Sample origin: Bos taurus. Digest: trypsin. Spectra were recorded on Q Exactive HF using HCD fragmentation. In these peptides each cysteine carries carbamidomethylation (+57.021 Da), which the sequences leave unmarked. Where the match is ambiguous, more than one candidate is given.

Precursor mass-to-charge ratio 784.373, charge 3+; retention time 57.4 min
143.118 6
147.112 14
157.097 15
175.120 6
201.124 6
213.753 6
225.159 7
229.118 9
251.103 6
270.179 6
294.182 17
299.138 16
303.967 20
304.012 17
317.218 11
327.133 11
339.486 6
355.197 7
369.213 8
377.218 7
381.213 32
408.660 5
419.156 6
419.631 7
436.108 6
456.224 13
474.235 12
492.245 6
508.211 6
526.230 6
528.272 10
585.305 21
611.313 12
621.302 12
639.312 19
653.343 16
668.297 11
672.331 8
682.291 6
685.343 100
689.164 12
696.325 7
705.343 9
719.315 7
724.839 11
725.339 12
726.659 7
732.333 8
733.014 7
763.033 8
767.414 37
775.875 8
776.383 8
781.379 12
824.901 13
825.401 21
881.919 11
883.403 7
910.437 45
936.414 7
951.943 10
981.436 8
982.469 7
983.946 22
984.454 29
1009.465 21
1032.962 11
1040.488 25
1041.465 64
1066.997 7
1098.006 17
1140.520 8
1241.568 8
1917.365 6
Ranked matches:
- GVIDM[Oxidation]GNSLIDRGACAGSEDAVK [99%]
Formula: C94H159N29O37S2; Theoretical neutral mass: 2350.0893 Da; Bonds covered: 14 of 22; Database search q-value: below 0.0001; From protein: Spectrin alpha chain, non-erythrocytic 1 (SPTAN1, A0A3Q1N827); Location: 1613-1635; Observed mass: 2350.097 Da
Peaks accounted for: {"y1": 147.112, "y3": 317.218, "y7": 705.343, "y8": 776.383, "y9": 936.414, "y13^2": 668.297, "y14^2": 724.839, "y15^2": 781.379, "y16^2": 824.901, "y17^2": 881.919, "y18^2": 910.437, "y19^2": 983.946, "y20^2": 1041.465, "y21^2": 1098.006, "b2": 157.097, "b3": 270.179, "y20-64^2": 1009.465, "y20-17^2": 1032.962, "b7-64": 639.312, "precursor-64^3": 763.033, "y14^2 13C": 725.339, "y16^2 13C": 825.401, "y19^2 13C": 984.454}